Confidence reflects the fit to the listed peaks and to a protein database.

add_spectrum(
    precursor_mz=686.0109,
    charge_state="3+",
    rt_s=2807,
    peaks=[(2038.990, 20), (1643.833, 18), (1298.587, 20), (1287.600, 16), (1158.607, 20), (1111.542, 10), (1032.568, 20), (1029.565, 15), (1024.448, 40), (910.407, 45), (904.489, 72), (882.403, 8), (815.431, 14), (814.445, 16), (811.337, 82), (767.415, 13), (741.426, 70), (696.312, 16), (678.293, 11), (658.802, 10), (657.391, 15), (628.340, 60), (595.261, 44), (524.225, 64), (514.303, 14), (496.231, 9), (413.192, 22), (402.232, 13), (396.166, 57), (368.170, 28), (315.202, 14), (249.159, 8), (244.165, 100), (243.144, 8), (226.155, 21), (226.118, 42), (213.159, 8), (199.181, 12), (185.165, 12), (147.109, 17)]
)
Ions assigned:
  244.17 y2 +PK
  315.20 y3 +A
  514.30 y6 +GAA
  628.34 y7 +N
  741.43 y8 +I
  904.49 y9 +Y
  396.17 b3 +[-17.0265]-QFH
  524.23 b4 +Q
  595.26 b5 +A
  696.31 b6 +T
  811.34 b7 +D
  910.41 b8 +V
  1024.45 b9 +N
  226.16 y2-H2O
  1643.83 y16-NH3
  678.29 b6-H2O
  1298.59 b11-NH3
  368.17 a3
  496.23 a4
  243.14 NK internal
  413.19 FHQ internal
Sequence: [-17.0265]-QFHQATDVNKYINGAAAPK - very strong, 99%
Theoretical neutral mass: 2055.0174 Da
Error: -3.2 ppm
Backbone bonds with an ion: 13 of 18
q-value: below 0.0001
Source protein: Nucleoporin POM33 (SMACR_00774, A0A8S8ZVA8)
Location: 265-283
Precursor neutral mass: 2055.011 Da
Order not fixed by the main ion series: Q1-H3, G14-A16, P18-K19

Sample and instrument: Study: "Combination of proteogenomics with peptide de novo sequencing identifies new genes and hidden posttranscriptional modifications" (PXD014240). In terms of species, the sample is from Sordaria macrospora. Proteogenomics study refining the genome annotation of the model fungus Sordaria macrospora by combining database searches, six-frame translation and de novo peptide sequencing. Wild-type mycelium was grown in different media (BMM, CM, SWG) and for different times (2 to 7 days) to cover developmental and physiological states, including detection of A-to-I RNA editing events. Recorded for this sample: strain: R19027 (wild type); genotype: wild type; genome: PRJNA391581; material: mycelium; time: 7 days; medium: BMM liquid medium; method: trypsin digestion, pH 8. Digestion protease: trypsin.